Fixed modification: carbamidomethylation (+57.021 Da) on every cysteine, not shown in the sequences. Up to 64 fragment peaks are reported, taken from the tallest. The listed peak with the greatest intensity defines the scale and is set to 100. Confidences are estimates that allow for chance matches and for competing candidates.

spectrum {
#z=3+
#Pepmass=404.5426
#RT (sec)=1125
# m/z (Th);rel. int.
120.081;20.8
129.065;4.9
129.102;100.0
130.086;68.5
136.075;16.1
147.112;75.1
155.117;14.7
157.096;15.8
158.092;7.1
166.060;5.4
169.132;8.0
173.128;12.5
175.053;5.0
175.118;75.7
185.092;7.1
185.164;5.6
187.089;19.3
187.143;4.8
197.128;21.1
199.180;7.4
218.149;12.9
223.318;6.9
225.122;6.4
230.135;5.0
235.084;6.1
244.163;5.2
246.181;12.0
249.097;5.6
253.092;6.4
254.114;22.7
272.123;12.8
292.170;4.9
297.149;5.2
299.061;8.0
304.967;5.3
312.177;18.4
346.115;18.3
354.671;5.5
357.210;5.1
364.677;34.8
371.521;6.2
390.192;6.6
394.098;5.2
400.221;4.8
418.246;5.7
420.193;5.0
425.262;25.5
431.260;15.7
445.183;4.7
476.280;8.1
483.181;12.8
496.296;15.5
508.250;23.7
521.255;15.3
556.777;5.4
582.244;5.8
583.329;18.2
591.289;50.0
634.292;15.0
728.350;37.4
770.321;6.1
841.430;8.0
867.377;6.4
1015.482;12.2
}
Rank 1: VPSSIHCGQVK
Est. probability: 99%
Formula: C51H86N16O16S | Precursor mass error: -5.7 ppm | Bond coverage: 8 of 10 | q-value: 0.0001 | Source protein: DNA polymerase epsilon catalytic subunit A (Pole, Q9WVF7) | Position in protein: 1928-1938 | Organism: Mus musculus | Precursor neutral mass: 1210.606 Da
Marked peaks: y1-H2O+ (129.102); y1+ (147.112); y1-NH3+ (130.086); y5+ (591.289); y6+ (728.350); y6++ (364.677); y9++ (508.250); internal PSS-H2O (254.114); b2+ (197.128); internal CGQ (346.115); y4+ (431.260); internal PSS (272.123); y2+ (246.181); a2+ (169.132); y7+ (841.430); y10+++ (371.521); y10++ (556.777); y3-NH3+ (357.210); internal CGQV (445.183)

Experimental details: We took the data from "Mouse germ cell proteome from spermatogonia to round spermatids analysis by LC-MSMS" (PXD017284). The biological material was derived from Mus musculus. The sample: material: male germ cells; fraction: fraction 3. Peptides were generated by digestion with trypsin. Setup: Q Exactive HF, HCD.